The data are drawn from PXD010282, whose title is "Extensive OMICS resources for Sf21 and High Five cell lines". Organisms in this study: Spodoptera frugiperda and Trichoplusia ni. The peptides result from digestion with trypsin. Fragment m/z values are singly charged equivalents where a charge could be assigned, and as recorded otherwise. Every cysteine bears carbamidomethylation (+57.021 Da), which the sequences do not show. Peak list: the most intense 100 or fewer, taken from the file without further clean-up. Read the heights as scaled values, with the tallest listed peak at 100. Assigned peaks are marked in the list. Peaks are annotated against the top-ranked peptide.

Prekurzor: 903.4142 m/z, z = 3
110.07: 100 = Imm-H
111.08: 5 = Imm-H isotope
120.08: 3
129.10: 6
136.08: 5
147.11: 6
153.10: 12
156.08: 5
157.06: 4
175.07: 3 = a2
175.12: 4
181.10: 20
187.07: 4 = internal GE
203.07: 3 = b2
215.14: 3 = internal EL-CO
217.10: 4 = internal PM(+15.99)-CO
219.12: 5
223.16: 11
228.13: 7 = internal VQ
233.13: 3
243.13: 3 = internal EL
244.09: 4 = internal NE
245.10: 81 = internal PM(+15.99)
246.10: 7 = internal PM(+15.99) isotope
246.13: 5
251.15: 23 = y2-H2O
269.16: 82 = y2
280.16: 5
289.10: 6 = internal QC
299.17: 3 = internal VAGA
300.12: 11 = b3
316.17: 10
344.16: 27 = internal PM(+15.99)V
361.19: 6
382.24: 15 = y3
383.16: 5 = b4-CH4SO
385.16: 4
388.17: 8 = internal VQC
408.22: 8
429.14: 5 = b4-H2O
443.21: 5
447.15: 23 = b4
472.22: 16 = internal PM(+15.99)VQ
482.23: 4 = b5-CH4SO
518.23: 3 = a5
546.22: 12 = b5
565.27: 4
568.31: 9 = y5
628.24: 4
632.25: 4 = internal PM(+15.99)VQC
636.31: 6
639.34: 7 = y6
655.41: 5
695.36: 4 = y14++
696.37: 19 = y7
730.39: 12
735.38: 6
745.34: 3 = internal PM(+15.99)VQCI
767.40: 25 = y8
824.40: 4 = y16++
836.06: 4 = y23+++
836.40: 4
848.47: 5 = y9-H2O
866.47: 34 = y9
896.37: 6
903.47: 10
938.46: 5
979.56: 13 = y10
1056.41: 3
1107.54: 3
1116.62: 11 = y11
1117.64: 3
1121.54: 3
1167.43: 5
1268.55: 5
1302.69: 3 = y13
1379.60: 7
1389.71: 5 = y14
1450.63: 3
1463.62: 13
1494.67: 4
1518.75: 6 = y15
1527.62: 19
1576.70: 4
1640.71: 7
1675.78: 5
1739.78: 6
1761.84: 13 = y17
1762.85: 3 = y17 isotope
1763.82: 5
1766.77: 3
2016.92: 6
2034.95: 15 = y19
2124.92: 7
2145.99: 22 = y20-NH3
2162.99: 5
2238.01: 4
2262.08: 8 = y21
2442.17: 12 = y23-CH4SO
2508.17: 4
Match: SDPM(+15.99)VQCINEESGEHIVAGAGELHL
Reliability: very strong
Formula: C112H178N32O42S2; Theoretical neutral mass: 2707.2218 Da; Error: -0.4 ppm; Intensity explained: 69%; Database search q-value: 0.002; Measured neutral mass: 2707.221 Da; Termini: one end was not made by the enzyme